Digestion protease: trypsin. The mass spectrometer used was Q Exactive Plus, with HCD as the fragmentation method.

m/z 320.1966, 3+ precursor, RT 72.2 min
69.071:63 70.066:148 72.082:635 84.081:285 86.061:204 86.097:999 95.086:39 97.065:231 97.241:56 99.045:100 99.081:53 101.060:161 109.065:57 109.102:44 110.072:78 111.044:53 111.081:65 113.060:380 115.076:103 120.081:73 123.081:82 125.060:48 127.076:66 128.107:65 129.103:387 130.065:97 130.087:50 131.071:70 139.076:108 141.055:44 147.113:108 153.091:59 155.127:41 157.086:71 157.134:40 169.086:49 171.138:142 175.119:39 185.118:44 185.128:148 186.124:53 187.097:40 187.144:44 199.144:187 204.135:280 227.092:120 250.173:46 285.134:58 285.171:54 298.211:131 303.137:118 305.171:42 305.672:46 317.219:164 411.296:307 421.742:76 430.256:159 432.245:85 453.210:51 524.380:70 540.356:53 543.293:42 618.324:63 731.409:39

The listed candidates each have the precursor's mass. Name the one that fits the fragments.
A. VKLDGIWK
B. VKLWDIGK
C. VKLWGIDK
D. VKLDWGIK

B
Matched b and y fragment ions: 4 for A, 7 for B, 5 for C and 5 for D.

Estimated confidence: 99%
Matched peaks: 72.082 -> Imm-V; 84.081 -> Imm-K-NH3; 86.097 -> Imm-L/I; 129.103 -> y1-H2O; 130.087 -> y1-NH3; 147.113 -> y1; 186.124 -> y2-H2O; 204.135 -> y2; 317.219 -> y3; 421.742 -> y7-NH3++; 430.256 -> y7++; 432.245 -> y4; 543.293 -> int(KLWD); 618.324 -> y5; 731.409 -> y6